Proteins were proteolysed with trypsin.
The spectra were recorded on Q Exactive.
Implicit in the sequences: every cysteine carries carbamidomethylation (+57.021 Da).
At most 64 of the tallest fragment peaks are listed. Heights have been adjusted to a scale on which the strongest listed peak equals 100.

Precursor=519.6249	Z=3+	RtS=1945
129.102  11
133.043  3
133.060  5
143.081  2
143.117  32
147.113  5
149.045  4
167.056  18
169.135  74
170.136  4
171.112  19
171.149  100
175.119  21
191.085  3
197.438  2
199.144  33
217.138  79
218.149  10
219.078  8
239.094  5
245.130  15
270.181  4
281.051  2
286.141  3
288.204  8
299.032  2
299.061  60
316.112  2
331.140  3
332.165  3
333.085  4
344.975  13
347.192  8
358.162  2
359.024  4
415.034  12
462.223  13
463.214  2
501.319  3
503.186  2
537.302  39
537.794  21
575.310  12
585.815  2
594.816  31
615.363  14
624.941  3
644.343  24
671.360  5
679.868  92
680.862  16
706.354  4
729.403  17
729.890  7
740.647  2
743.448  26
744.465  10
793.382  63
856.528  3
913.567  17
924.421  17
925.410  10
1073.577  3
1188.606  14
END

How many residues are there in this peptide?
Peptide length = 14 residues.

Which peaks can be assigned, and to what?
- imm(C(cam)), 133.043
- internal-VA-28, 143.117
- internal-VA, 171.112
- a2, 171.149
- y1, 175.119
- b2, 199.144
- b3, 270.181
- internal-AVD, 286.141
- y2, 288.204
- internal-DCG, 333.085
- y4, 501.319
- y9^2+, 537.302
- y10-18^2+, 585.815
- y10^2+, 594.816
- y5, 615.363
- y11^2+, 644.343
- y12-17^2+, 671.360
- y12^2+, 679.868
- y13^2+, 729.403
- y6, 743.448
- y7, 856.528
- y8, 913.567
- y9, 1073.577
- y10, 1188.606

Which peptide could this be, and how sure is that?
VVAVDCGIKNNVIR (0.99)